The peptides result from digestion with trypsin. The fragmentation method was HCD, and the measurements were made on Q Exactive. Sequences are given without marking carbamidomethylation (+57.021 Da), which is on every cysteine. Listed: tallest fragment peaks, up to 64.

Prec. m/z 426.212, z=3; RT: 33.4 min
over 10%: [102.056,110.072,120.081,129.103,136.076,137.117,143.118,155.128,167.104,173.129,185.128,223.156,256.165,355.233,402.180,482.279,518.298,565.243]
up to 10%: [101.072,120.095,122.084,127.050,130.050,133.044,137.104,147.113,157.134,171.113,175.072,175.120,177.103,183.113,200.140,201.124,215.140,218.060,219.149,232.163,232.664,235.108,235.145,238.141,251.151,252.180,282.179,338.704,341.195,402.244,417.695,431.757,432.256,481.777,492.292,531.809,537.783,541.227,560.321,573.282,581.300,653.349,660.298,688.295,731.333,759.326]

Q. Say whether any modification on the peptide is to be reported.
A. Yes. Modification(s): a heavy SILAC label on R4 and a heavy SILAC label on R11.

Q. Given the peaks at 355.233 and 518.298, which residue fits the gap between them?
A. Observed difference: 163.065. Matching residue: tyrosine (Y). Residue mass: 163.063.

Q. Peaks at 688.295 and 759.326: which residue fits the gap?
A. Here the gap is 71.031, a match for alanine (A) with its residue mass of 71.037.

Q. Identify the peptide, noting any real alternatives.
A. DSGR[+10.0083]DFAYVAR[+10.0083] - very high, 99%

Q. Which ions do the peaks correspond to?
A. 136.076 -> imm(Y), 120.081 -> imm(F), 185.128 -> y1, 355.233 -> y3, 143.118 -> VA-CO internal, 518.298 -> y4, 256.165 -> y2, 731.333 -> a7, 175.072 -> a2, 537.783 -> y9^2, 759.326 -> b7, 541.227 -> b5, 581.300 -> y10^2, 235.108 -> AY internal, 171.113 -> VA internal, 688.295 -> b6, 660.298 -> a6

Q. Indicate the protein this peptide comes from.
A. Isoform 3 of Amyloid beta precursor protein binding family B member 1 (APBB1, O00213-3, Homo sapiens), residues 238 to 248.

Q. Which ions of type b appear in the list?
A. b5, b6 and b7.

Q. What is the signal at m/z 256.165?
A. It is y2 at m/z 256.165: the last 2 residues (AR), charge 1+.